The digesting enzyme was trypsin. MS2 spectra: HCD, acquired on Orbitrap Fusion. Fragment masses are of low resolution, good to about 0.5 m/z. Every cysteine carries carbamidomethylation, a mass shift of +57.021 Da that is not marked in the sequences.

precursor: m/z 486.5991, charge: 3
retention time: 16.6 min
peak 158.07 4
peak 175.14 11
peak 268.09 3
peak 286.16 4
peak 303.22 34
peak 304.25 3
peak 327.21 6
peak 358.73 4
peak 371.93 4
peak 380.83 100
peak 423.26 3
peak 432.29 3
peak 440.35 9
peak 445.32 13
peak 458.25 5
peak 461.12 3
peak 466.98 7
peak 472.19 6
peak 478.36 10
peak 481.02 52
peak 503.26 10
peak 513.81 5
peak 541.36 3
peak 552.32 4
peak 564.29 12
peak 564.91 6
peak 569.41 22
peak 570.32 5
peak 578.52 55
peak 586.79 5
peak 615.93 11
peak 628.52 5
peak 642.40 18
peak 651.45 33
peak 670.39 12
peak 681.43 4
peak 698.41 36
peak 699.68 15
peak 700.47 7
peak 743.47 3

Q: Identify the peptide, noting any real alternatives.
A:
1) RAVLEETRAEQR (prob. 99%)

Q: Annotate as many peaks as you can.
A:
380.83 y_6++
578.52 b_10++
481.02 precursor-H2O+++
698.41 b_6
303.22 y_2
651.45 y_11++
569.41 b_5
642.40 b_11++ or y_5-NH3
445.32 y_7++
670.39 a_6
615.93 y_10++
175.14 y_1
478.36 b_8++
503.26 y_4
440.35 b_4
327.21 b_3
570.32 b_5 iso1
513.81 b_9++
552.32 b_5-NH3
286.16 y_2-NH3
681.43 b_6-NH3
158.07 y_1-NH3
541.36 a_5
432.29 y_3
423.26 b_4-NH3